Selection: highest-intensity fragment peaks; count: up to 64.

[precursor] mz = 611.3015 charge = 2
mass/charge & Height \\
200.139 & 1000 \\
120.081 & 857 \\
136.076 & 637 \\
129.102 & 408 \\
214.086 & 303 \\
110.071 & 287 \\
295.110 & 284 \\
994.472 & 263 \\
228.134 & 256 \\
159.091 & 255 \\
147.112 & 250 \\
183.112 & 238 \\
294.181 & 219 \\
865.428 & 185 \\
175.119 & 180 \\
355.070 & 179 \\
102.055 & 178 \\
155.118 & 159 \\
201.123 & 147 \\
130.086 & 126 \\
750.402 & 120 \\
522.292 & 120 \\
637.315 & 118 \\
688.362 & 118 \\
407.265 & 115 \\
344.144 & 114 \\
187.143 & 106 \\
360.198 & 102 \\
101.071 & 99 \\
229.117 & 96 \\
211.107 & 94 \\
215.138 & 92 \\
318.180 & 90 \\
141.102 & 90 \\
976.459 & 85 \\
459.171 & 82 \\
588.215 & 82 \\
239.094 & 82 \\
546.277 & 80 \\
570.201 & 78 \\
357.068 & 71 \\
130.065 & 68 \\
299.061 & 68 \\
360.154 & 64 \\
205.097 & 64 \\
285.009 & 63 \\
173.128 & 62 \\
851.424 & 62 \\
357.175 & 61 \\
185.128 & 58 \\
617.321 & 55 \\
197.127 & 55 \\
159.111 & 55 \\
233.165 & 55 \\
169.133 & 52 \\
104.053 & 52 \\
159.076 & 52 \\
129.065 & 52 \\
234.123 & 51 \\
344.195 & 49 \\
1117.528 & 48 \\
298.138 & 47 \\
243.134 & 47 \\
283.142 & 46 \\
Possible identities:
1. NLEDLDDLFK (confidence 99%)
Molecular formula: C54H84N12O20; Bond coverage: 8 of 9; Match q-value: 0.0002
Assigned peaks:
m/z 102.055: Imm-E
m/z 120.081: Imm-F
m/z 129.102: y1-H2O
m/z 130.086: y1-NH3
m/z 147.112: y1
m/z 200.139: a2
m/z 211.107: b2-NH3
m/z 228.134: b2
m/z 294.181: y2
m/z 344.144: internal DLD
m/z 357.175: b3
m/z 407.265: y3
m/z 459.171: internal DLDD
m/z 522.292: y4
m/z 637.315: y5
m/z 750.402: y6
m/z 865.428: y7
m/z 976.459: y8-H2O
m/z 994.472: y8

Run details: Origin (species): Drosophila melanogaster. The digestion used trypsin. The fragmentation method was HCD, and the measurements were made on Q Exactive.